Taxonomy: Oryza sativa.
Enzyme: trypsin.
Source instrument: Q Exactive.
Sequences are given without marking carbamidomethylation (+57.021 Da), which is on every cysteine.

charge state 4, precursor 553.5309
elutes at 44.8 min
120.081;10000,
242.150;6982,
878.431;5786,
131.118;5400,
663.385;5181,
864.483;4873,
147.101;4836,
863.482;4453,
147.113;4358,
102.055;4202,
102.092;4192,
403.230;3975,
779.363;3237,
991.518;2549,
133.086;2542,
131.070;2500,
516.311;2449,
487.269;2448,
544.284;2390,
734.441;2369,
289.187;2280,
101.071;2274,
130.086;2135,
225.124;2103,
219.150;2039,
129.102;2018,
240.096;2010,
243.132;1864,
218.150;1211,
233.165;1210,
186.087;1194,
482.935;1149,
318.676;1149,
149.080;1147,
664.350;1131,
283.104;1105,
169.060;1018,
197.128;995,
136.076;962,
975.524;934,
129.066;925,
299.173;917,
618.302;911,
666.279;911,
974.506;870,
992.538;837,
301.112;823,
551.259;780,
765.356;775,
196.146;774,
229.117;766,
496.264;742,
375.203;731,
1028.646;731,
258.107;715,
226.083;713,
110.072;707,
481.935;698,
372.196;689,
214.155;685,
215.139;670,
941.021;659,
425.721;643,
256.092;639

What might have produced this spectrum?
  LGEHNIDVLEGNEQFINAAK, probability 0.99

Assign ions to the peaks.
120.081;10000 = immonium F,
242.150;6982 = unassigned,
878.431;5786 = b8+,
131.118;5400 = unassigned,
663.385;5181 = y6+,
864.483;4873 = unassigned,
147.101;4836 = unassigned,
863.482;4453 = unassigned,
147.113;4358 = y1+,
102.055;4202 = immonium E,
102.092;4192 = unassigned,
403.230;3975 = y4+,
779.363;3237 = b7+,
991.518;2549 = b9+,
133.086;2542 = unassigned,
131.070;2500 = unassigned,
516.311;2449 = y5+,
487.269;2448 = unassigned,
544.284;2390 = unassigned,
734.441;2369 = unassigned,
289.187;2280 = y3+,
101.071;2274 = immonium Q,
130.086;2135 = y1-NH3+,
225.124;2103 = unassigned,
219.150;2039 = unassigned,
129.102;2018 = y1-H2O+,
240.096;2010 = unassigned,
243.132;1864 = unassigned,
218.150;1211 = y2+,
233.165;1210 = unassigned,
186.087;1194 = unassigned,
482.935;1149 = unassigned,
318.676;1149 = unassigned,
149.080;1147 = unassigned,
664.350;1131 = b6+,
283.104;1105 = int. EGN-H2O,
169.060;1018 = unassigned,
197.128;995 = unassigned,
136.076;962 = unassigned,
975.524;934 = unassigned,
129.066;925 = unassigned,
299.173;917 = int. INA,
618.302;911 = unassigned,
666.279;911 = unassigned,
974.506;870 = b9-NH3+,
992.538;837 = unassigned,
301.112;823 = int. EGN,
551.259;780 = b5+,
765.356;775 = unassigned,
196.146;774 = unassigned,
229.117;766 = unassigned,
496.264;742 = b9++,
375.203;731 = int. FIN,
1028.646;731 = unassigned,
258.107;715 = unassigned,
226.083;713 = unassigned,
110.072;707 = immonium H,
481.935;698 = unassigned,
372.196;689 = unassigned,
214.155;685 = unassigned,
215.139;670 = unassigned,
941.021;659 = unassigned,
425.721;643 = unassigned,
256.092;639 = unassigned

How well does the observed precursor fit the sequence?
Theoretical m/z = 553.5315, thus error = -1.0 ppm.

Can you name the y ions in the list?
y1, y2, y3, y4, y5 and y6.

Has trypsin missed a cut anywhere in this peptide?
It has none.